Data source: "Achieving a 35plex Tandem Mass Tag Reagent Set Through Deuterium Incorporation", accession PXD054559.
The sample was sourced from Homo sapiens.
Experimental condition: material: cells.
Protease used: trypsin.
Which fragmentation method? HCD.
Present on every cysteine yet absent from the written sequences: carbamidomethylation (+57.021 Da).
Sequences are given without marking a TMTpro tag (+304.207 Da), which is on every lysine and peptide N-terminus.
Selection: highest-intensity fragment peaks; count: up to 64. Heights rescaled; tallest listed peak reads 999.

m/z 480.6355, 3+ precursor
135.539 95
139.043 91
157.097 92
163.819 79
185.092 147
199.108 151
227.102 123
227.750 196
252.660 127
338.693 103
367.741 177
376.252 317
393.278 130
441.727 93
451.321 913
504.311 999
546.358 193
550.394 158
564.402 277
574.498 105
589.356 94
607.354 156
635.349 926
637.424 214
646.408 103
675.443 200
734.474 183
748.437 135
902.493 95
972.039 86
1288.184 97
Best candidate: AQMIQIK (confidence 99%)
Molecular formula: C52[13C]14H116N12[15N]4O16S
Monoisotopic mass: 1438.8827 Da
Matched intensity: 57%
Bond coverage: 6 of 6
Measured neutral mass: 1438.885 Da
Residues the ladder does not order: none
Ions assigned: b2 = 504.311 | b3 = 635.349 | y1 = 451.321 | b1 = 376.252 | y2 = 564.402 | y3-NH3 = 675.443 | a3 = 607.354 | b4 = 748.437